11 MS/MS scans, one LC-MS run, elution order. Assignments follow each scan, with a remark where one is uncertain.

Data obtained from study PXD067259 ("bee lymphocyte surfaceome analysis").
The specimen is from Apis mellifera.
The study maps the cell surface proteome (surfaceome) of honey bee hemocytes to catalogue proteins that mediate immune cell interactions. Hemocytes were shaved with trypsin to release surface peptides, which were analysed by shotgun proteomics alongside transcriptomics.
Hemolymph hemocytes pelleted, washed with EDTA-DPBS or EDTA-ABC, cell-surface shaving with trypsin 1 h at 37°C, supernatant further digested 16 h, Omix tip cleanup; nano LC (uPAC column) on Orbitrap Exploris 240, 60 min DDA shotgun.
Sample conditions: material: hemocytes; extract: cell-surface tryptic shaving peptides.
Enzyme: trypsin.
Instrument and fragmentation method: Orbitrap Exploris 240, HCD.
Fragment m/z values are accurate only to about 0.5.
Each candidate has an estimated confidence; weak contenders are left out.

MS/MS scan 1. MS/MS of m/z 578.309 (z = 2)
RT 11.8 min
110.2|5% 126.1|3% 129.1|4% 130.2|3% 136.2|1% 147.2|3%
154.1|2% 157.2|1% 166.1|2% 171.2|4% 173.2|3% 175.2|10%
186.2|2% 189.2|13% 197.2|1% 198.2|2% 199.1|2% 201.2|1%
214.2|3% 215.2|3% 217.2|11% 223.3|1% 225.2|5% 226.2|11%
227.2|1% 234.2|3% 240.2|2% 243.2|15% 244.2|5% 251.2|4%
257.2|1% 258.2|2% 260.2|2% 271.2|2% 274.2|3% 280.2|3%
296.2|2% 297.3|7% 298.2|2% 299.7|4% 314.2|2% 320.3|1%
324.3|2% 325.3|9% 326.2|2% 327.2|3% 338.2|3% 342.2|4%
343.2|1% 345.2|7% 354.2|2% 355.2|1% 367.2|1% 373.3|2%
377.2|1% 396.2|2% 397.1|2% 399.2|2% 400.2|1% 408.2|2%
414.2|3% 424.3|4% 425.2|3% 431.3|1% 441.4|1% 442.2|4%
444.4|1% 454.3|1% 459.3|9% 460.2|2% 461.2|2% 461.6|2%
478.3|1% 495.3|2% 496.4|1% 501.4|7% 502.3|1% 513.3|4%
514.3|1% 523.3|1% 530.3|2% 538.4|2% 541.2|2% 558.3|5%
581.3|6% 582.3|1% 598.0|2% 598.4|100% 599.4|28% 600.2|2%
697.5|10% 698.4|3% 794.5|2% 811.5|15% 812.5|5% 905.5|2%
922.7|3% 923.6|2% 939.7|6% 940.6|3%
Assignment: SEQNVPGAVVR - near certain
Elemental formula: C48H82N16O17
Fragment matches:
* 175.2 = y1
* 189.2 = a2
* 217.2 = b2
* 274.2 = y2
* 327.2 = b3-H2O
* 345.2 = b3
* 373.3 = y3
* 442.2 = b4-NH3
* 459.3 = b4
* 460.2 = b4 13C
* 501.4 = y5
* 502.3 = y5 13C
* 541.2 = b5-NH3
* 558.3 = b5
* 598.4 = y6
* 599.4 = y6 13C
* 697.5 = y7
* 698.4 = y7 13C
* 811.5 = y8
* 812.5 = y8 13C
* 922.7 = y9-NH3
* 923.6 = y9-NH3 13C
* 939.7 = y9
* 940.6 = y9 13C

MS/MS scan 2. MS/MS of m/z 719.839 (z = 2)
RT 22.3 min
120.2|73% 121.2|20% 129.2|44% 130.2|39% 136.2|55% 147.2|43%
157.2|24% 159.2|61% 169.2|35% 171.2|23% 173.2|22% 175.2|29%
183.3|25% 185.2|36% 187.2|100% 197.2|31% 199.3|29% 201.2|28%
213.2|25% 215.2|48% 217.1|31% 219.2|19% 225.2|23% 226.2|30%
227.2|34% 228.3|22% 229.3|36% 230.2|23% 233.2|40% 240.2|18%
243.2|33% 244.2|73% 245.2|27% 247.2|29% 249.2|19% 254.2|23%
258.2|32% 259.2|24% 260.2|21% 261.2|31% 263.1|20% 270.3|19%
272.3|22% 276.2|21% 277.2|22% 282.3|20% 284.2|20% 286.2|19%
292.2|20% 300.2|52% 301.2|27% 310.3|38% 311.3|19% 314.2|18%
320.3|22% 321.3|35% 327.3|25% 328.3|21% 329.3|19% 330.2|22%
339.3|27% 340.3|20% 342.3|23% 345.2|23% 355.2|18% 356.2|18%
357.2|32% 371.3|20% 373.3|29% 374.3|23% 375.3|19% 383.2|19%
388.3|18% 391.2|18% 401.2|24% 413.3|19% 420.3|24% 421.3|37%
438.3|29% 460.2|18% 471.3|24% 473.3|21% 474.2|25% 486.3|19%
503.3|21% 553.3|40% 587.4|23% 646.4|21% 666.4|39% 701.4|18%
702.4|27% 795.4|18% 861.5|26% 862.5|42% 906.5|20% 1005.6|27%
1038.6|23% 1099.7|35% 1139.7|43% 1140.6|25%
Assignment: DAITDQELDQYK - near certain
Elemental formula: C61H95N15O25
Fragment matches:
* 129.2 = y1-H2O
* 136.2 = immonium Y
* 147.2 = y1
* 159.2 = a2
* 169.2 = b2-H2O
* 187.2 = b2
* 272.3 = a3
* 282.3 = b3-H2O
* 292.2 = y2-H2O
* 300.2 = b3
* 310.3 = y2
* 373.3 = a4
* 383.2 = b4-H2O
* 401.2 = b4
* 420.3 = y3-H2O
* 438.3 = y3
* 553.3 = y4
* 666.4 = y5
* 795.4 = y6
* 906.5 = y7-NH3
* 1038.6 = y8
* 1139.7 = y9
* 1140.6 = y9 13C

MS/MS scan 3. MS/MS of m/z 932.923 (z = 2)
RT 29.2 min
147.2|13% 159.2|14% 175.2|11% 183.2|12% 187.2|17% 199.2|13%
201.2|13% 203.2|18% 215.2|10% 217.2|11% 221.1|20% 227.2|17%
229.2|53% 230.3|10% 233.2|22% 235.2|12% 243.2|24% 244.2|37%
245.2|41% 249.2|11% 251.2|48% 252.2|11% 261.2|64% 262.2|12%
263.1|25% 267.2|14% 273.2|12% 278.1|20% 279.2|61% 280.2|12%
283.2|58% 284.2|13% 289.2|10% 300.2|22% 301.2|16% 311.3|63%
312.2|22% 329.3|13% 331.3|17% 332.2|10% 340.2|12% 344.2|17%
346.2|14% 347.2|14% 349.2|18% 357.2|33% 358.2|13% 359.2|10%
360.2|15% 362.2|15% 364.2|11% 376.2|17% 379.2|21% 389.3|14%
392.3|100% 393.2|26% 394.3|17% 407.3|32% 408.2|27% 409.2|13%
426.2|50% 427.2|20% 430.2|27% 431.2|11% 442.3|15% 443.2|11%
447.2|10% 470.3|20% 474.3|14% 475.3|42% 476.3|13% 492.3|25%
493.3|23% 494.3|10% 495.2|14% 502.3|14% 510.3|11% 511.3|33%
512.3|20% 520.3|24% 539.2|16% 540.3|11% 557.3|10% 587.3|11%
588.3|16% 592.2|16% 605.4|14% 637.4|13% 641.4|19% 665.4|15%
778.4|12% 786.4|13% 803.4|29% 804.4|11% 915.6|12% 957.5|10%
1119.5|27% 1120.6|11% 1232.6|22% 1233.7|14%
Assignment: YGGELILGGSDPNHYEGS - likely
Fragment matches:
* 203.2 = b2-H2O
* 221.1 = b2
* 278.1 = b3
* 379.2 = a4
* 389.3 = b4-H2O
* 407.3 = b4
* 492.3 = a5
* 502.3 = b5-H2O
* 520.3 = b5
* 592.2 = y5
* 605.4 = a6
* 786.4 = y7-NH3
* 803.4 = b8 or y7
* 1119.5 = y11
* 1120.6 = y11 13C
* 1232.6 = y12
* 1233.7 = y12 13C

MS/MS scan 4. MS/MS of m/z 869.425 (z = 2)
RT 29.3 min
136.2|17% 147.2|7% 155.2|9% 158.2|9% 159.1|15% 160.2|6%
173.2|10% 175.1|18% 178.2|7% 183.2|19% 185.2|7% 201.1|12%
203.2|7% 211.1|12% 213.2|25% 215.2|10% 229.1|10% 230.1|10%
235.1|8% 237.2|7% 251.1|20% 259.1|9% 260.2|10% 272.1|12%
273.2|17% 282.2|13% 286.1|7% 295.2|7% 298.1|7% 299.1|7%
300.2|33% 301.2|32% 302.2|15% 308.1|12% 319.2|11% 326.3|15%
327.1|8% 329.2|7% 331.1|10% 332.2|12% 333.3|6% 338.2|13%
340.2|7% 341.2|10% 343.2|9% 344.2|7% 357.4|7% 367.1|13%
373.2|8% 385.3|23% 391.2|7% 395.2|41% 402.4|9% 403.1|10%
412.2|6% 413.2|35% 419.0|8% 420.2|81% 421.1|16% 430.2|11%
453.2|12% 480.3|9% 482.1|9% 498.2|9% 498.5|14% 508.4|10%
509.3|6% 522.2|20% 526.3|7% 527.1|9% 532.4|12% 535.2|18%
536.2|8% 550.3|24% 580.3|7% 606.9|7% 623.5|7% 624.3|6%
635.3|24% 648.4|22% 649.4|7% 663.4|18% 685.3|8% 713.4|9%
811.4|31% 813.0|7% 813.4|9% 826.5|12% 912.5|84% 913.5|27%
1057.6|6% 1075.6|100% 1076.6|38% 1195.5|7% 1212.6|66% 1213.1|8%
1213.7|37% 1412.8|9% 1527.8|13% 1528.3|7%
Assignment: LPDSLHYTYLDTSGR - near certain
Elemental formula: C77H116N20O26
Fragment matches:
* 136.2 = immonium Y
* 158.2 = y1-NH3
* 175.1 = y1
* 183.2 = a2
* 211.1 = b2
* 215.2 = y2-NH3
* 298.1 = a3
* 308.1 = b3-H2O
* 319.2 = y3
* 326.3 = b3
* 385.3 = a4
* 395.2 = b4-H2O
* 413.2 = b4
* 420.2 = y4
* 421.1 = y4 13C
* 508.4 = b5-H2O
* 526.3 = b5
* 535.2 = y5
* 536.2 = y5 13C
* 606.9 = y10^2+
* 635.3 = a6
* 648.4 = y6
* 649.4 = y6 13C
* 663.4 = b6
* 811.4 = y7
* 813.0 = y14^2+
* 826.5 = b7
* 912.5 = y8
* 913.5 = y8 13C
* 1057.6 = y9-H2O
* 1075.6 = y9
* 1076.6 = y9 13C
* 1195.5 = y10-NH3
* 1212.6 = y10
* 1412.8 = y12
* 1527.8 = y13

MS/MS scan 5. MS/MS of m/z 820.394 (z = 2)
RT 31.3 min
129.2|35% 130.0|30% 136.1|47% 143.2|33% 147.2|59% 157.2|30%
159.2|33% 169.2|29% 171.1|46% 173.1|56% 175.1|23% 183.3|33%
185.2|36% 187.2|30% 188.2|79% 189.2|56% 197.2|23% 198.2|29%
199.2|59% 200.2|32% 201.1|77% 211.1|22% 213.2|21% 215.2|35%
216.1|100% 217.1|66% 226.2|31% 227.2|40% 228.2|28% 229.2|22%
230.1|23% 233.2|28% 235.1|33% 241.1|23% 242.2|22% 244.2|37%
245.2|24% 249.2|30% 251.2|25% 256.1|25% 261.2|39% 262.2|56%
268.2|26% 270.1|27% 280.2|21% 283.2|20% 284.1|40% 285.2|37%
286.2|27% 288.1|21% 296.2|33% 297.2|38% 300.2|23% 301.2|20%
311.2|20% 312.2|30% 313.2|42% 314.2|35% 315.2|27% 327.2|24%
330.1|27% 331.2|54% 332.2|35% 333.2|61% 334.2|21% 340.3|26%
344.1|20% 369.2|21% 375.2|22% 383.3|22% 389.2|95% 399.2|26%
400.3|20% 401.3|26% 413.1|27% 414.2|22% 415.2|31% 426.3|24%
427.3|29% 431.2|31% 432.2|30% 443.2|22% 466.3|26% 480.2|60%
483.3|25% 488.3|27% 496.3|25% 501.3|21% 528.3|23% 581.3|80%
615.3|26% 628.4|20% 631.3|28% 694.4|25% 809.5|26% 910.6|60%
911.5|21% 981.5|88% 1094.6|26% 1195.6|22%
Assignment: NTDNTLATDITFADK - near certain
Elemental formula: C69H110N18O28
Fragment matches:
* 147.2 = y1
* 188.2 = a2
* 216.1 = b2
* 262.2 = y2
* 313.2 = b3-H2O
* 331.2 = b3
* 333.2 = y3
* 427.3 = b4-H2O
* 480.2 = y4
* 528.3 = b5-H2O
* 581.3 = y5
* 631.3 = a6
* 694.4 = y6
* 809.5 = y7
* 910.6 = y8
* 911.5 = y8 13C
* 981.5 = y9
* 1094.6 = y10
* 1195.6 = y11

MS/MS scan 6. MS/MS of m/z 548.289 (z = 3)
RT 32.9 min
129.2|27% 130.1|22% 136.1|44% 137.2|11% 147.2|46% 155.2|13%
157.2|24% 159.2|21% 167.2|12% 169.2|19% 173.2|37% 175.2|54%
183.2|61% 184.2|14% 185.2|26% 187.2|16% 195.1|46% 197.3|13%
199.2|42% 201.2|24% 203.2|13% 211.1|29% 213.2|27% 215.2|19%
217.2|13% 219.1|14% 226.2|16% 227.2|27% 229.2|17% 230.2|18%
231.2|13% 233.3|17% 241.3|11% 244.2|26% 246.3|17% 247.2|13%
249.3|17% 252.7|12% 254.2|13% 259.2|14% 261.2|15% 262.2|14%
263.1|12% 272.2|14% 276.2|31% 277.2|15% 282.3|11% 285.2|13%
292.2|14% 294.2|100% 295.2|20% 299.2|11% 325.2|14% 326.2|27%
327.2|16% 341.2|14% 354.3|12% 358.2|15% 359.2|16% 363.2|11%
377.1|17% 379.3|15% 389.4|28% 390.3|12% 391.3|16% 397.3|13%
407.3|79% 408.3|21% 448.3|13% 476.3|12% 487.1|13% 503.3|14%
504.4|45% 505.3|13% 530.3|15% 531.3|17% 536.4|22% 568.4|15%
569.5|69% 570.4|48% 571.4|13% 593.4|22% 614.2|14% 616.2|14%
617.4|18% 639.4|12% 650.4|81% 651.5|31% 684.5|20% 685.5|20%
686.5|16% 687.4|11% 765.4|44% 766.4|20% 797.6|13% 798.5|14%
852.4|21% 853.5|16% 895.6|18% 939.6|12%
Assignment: GHVLPISSSDGGFLTR - near certain
Elemental formula: C72H115N21O23
Fragment matches:
* 157.2 = y1-H2O
* 167.2 = a2
* 175.2 = y1
* 195.1 = b2
* 252.7 = b5^2+
* 259.2 = y2-NH3
* 276.2 = y2
* 294.2 = b3
* 389.4 = y3
* 407.3 = b4
* 408.3 = b4 13C
* 504.4 = b5
* 505.3 = b5 13C
* 536.4 = y4
* 593.4 = y5
* 617.4 = b6
* 650.4 = y6
* 651.5 = y6 13C
* 684.5 = b14^2+
* 765.4 = y7
* 766.4 = y7 13C
* 852.4 = y8
* 939.6 = y9

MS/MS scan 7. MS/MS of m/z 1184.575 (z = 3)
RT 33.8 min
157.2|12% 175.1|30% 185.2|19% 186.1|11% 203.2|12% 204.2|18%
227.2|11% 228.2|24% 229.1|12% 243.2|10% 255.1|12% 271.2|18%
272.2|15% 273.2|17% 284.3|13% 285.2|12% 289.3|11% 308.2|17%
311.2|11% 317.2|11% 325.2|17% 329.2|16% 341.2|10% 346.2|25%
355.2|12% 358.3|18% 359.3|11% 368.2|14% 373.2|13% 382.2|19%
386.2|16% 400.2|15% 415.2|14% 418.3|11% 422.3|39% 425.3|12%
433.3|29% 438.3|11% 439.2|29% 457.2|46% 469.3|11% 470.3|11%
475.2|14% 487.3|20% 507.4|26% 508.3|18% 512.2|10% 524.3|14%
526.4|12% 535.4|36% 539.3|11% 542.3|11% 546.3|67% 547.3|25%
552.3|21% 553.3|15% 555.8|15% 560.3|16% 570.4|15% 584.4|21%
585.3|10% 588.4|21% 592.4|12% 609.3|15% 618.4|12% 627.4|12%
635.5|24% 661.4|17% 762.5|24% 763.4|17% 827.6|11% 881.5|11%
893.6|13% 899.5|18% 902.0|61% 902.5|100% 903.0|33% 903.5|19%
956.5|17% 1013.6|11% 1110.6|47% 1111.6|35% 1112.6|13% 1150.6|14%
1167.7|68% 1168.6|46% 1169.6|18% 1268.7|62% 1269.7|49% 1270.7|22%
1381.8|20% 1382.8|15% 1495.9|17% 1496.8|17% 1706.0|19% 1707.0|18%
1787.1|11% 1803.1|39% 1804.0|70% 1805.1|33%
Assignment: TTSGAGIGTTGSGSGNSGVQAPPLNITGPGGHTDLSGGGR isolated at M+1 - very likely
Elemental formula: C144H236N48O57
Fragment matches:
* 157.2 = y1-H2O
* 175.1 = y1
* 185.2 = b2-H2O
* 203.2 = b2
* 271.2 = y3-H2O
* 289.3 = y3
* 329.2 = b4-H2O or y4-NH3
* 346.2 = y4
* 418.3 = b5
* 433.3 = y5
* 457.2 = b6-H2O
* 475.2 = b6
* 507.4 = y11^2+
* 546.3 = y6
* 547.3 = y6 13C
* 570.4 = b7-H2O
* 584.4 = y13^2+
* 588.4 = b7
* 627.4 = b8-H2O
* 661.4 = y7
* 762.5 = y8
* 881.5 = y9-H2O
* 899.5 = y9
* 902.0 = y19^2+
* 902.5 = y30^3+
* 956.5 = y10
* 1013.6 = y11
* 1110.6 = y12
* 1111.6 = y12 13C
* 1150.6 = y13-NH3
* 1167.7 = y13
* 1168.6 = y13 13C
* 1268.7 = y14
* 1269.7 = y14 13C
* 1381.8 = y15
* 1382.8 = y15 13C
* 1495.9 = y16
* 1496.8 = y16 13C
* 1706.0 = y18
* 1707.0 = y18 13C
* 1803.1 = y19

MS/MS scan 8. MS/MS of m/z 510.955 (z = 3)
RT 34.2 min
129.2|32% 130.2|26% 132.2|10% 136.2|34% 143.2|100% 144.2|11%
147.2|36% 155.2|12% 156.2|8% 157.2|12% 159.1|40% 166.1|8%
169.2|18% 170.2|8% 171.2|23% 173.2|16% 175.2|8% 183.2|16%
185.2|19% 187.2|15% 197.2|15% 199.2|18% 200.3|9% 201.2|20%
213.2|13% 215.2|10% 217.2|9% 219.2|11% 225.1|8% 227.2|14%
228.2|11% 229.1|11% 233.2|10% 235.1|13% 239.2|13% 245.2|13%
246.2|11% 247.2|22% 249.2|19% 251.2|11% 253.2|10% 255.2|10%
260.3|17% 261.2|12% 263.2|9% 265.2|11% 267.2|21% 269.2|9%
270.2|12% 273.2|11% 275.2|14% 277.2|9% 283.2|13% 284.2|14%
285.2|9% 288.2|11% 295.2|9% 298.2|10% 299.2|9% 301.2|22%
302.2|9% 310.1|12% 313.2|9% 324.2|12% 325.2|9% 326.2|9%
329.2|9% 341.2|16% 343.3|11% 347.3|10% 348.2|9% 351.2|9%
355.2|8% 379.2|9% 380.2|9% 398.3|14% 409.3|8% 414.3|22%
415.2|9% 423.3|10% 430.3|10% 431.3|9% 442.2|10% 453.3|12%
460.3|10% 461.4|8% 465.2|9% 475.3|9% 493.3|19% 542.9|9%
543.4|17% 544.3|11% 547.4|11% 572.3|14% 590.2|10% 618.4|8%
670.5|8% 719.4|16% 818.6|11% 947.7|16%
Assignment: GLLYHEVTASSLIK - near certain
Elemental formula: C70H115N17O21
Fragment matches:
* 129.2 = y1-H2O
* 136.2 = immonium Y
* 143.2 = a2
* 147.2 = y1
* 171.2 = b2
* 260.3 = y2
* 284.2 = b3
* 460.3 = y4
* 542.9 = y10^2+
* 547.4 = y5
* 618.4 = y6
* 719.4 = y7
* 818.6 = y8
* 947.7 = y9

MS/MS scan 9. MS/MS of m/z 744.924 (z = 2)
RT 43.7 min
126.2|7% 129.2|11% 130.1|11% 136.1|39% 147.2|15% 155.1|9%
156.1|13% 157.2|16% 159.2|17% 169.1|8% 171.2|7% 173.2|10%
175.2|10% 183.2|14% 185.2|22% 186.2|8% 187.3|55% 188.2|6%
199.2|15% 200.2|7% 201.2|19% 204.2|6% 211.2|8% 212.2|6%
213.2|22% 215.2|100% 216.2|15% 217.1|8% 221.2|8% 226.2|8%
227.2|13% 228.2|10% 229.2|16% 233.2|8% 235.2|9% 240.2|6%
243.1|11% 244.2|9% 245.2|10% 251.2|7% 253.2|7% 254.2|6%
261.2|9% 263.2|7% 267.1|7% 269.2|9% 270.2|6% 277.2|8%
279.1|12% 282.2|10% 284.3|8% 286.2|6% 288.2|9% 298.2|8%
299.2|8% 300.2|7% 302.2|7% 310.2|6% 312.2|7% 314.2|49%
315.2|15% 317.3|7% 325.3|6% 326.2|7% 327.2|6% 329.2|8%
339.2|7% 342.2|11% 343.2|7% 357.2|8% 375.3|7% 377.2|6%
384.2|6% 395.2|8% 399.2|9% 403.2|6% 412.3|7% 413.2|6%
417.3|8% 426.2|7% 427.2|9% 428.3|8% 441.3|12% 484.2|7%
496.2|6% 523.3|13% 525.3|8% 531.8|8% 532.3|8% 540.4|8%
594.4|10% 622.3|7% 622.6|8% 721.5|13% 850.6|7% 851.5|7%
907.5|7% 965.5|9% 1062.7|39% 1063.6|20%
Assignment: TIVIPPSLQVVEGH - near certain
Elemental formula: C68H113N17O20
Fragment matches:
* 156.1 = y1
* 187.3 = a2
* 213.2 = y2
* 215.2 = b2
* 314.2 = b3
* 342.2 = y3
* 427.2 = b4
* 441.3 = y4
* 540.4 = y5
* 965.5 = y9
* 1062.7 = y10
* 1063.6 = y10 13C

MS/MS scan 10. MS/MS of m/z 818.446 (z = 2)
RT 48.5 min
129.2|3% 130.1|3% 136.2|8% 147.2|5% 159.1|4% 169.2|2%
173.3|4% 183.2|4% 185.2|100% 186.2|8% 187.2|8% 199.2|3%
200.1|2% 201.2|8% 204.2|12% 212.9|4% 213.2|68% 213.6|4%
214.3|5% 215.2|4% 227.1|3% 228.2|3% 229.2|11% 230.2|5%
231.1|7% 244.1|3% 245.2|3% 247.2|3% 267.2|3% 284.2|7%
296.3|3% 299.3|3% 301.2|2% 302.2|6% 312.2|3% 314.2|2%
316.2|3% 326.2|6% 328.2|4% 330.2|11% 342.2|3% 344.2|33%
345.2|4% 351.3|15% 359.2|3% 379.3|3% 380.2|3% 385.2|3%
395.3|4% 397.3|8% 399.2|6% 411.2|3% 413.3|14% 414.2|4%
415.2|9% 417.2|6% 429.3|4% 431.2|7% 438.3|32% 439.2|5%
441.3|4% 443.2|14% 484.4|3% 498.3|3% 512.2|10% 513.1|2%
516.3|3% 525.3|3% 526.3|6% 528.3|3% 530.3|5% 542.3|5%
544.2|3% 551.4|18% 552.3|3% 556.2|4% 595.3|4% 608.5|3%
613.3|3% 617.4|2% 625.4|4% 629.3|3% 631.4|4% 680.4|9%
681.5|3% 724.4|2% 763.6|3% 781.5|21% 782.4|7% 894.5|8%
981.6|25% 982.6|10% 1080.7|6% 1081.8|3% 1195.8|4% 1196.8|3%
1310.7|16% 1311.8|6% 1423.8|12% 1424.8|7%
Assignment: IVLDDVSITELSFGK - near certain
Elemental formula: C74H122N16O25
Fragment matches:
* 129.2 = y1-H2O
* 130.1 = y1-NH3
* 147.2 = y1
* 185.2 = a2
* 204.2 = y2
* 213.2 = b2
* 351.3 = y3
* 413.3 = a4
* 438.3 = y4
* 439.2 = y4 13C
* 441.3 = b4
* 528.3 = a5
* 551.4 = y5
* 552.3 = y5 13C
* 680.4 = y6
* 681.5 = y6 13C
* 724.4 = b7-H2O
* 781.5 = y7
* 782.4 = y7 13C
* 894.5 = y8
* 981.6 = y9
* 982.6 = y9 13C
* 1080.7 = y10
* 1081.8 = y10 13C
* 1310.7 = y12
* 1311.8 = y12 13C
* 1423.8 = y13
* 1424.8 = y13 13C

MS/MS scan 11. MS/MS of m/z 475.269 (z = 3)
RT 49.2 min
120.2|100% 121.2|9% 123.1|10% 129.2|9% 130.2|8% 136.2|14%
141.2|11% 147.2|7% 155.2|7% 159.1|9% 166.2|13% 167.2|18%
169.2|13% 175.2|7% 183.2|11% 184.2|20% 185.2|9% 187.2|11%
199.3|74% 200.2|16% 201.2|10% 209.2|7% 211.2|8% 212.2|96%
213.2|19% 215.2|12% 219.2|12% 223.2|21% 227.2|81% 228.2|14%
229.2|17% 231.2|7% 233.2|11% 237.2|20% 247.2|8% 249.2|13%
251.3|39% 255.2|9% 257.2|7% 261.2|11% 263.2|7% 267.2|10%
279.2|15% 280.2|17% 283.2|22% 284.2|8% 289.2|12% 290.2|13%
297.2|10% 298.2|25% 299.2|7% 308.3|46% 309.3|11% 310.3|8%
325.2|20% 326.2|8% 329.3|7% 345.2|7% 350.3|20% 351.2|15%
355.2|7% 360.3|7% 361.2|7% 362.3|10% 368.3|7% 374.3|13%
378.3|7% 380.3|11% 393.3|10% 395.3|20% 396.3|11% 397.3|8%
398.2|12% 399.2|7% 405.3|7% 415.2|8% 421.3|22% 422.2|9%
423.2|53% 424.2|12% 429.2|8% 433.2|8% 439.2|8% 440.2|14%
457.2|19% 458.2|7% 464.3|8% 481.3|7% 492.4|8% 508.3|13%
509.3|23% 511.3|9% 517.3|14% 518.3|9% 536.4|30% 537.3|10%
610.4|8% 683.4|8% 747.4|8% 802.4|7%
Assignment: LLAPNIDAVHLFT - near certain
Elemental formula: C67H106N16O18
Fragment matches:
* 199.3 = a2
* 209.2 = b2-H2O
* 227.2 = b2
* 249.2 = y2-H2O
* 267.2 = y2
* 280.2 = b3-H2O
* 298.2 = b3
* 360.3 = b7-H2O^2+
* 362.3 = y3-H2O
* 380.3 = y3
* 395.3 = b4
* 481.3 = a5
* 509.3 = b5
* 517.3 = y4
* 802.4 = y7